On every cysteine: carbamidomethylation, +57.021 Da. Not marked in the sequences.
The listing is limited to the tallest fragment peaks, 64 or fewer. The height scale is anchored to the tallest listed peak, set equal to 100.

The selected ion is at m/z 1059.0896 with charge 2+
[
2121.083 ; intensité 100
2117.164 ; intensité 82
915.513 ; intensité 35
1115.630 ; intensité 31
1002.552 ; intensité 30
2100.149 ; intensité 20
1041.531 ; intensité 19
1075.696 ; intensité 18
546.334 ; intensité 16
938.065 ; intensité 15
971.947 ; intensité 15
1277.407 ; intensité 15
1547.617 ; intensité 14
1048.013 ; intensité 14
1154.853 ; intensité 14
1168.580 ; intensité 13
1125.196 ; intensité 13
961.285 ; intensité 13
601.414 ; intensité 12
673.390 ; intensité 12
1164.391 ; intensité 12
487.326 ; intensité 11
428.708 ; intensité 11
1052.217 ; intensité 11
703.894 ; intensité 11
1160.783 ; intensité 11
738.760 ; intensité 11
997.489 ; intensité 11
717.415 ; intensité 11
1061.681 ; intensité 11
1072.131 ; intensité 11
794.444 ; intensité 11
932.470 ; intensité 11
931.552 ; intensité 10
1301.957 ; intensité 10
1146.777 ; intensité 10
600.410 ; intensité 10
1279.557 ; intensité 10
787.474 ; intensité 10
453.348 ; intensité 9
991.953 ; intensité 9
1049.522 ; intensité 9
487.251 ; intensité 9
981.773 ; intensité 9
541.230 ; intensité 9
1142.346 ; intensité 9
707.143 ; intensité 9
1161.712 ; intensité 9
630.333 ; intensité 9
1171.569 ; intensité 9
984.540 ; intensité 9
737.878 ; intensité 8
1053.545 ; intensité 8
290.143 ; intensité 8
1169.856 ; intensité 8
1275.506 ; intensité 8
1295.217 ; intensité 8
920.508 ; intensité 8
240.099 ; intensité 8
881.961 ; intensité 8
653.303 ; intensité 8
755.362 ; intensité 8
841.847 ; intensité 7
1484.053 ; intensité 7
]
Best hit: ILLLFGESELSPTATPSTLK, probable, 90%
Mods: none; Theoretical neutral mass: 2116.1667 Da; Precursor error: -1.0 ppm; Bond coverage: 6 of 19; Source protein: NFATC2-interacting protein (Nfatc2ip, O09130); Protein positions: 297-316; Measured neutral mass: 2116.165 Da; Residues the ladder does not order: G6-E9, P12-T13, A14-K20
Interpreted peaks:
453.348 b4
600.410 b5
717.415 y7
915.513 y9
984.540 b9-H2O
1002.552 b9
1115.630 b10
2117.164 parent

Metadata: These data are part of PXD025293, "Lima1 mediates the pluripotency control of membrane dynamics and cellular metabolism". Species sampled: Mus musculus. The sample: treatment: proximity-dependent biotinylation of Lima1 interactors; extract: anti-biotin antibody enrichment of biotinylated peptides. The protein sample was treated with trypsin for digestion. Spectra from timsTOF Pro. Processing: isotope clusters collapsed and converted to charge 1; other peaks left as measured.